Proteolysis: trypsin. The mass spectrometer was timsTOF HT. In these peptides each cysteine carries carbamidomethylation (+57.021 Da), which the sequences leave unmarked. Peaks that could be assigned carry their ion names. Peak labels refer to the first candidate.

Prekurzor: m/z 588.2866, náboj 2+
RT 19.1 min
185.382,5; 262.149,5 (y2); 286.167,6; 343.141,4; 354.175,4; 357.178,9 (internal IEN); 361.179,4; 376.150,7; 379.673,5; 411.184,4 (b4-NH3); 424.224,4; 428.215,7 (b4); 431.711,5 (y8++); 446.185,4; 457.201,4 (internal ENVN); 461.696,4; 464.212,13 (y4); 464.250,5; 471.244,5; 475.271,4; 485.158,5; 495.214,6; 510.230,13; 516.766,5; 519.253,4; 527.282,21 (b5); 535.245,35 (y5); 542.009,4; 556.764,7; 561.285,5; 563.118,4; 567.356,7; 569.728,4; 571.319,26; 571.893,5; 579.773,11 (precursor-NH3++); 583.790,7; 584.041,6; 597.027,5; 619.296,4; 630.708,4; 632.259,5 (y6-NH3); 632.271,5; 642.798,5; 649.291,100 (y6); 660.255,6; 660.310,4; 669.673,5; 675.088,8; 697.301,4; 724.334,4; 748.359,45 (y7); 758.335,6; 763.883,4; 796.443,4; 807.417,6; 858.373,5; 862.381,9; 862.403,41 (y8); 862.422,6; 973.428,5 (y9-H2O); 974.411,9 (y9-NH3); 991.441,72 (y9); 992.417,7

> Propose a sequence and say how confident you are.
AIENVNASDSR (confidence 99%)